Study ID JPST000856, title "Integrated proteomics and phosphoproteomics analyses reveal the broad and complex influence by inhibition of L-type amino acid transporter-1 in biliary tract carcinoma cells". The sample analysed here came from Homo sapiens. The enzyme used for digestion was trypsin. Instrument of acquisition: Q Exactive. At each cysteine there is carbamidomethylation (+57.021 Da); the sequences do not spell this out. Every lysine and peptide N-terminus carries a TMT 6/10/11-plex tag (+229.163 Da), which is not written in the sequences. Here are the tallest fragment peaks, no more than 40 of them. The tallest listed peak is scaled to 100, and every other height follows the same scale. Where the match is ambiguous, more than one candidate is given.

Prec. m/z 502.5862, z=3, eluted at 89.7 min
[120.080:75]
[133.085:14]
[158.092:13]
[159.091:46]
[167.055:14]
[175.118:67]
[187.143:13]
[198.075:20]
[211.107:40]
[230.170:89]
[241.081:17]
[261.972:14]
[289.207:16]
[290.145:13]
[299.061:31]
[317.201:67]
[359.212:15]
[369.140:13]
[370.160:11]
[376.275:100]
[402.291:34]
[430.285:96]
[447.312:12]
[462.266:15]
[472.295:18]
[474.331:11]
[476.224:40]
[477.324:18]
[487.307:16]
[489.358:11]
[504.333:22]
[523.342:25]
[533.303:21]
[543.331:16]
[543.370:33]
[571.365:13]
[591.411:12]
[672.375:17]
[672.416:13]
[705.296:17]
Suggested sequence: SLIEEGGDWDR
Est. probability: 99%
Next best: none found
PTMs: only the fixed ones
Chemical formula: C62[13C]4H101N16[15N]O23
Precursor error: +0.5 ppm
Cleavages seen: 8 of 10
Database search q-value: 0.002
From protein: 26S proteasome non-ATPase regulatory subunit 6 (PSMD6, Q15008)
Residues: 166-176
Precursor neutral mass: 1504.737 Da
Peaks accounted for:
[120.080:75] unknown
[133.085:14] unknown
[158.092:13] y1-NH3
[159.091:46] imm(W)
[167.055:14] unknown
[175.118:67] y1
[187.143:13] unknown
[198.075:20] unknown
[211.107:40] unknown
[230.170:89] tag ion
[241.081:17] unknown
[261.972:14] unknown
[289.207:16] a1
[290.145:13] y2
[299.061:31] unknown
[317.201:67] b1
[359.212:15] unknown
[369.140:13] unknown
[370.160:11] unknown
[376.275:100] unknown
[402.291:34] a2
[430.285:96] b2
[447.312:12] unknown
[462.266:15] unknown
[472.295:18] unknown
[474.331:11] unknown
[476.224:40] y3
[477.324:18] unknown
[487.307:16] unknown
[489.358:11] unknown
[504.333:22] unknown
[523.342:25] unknown
[533.303:21] unknown
[543.331:16] unknown
[543.370:33] b3
[571.365:13] unknown
[591.411:12] unknown
[672.375:17] unknown
[672.416:13] b4
[705.296:17] y6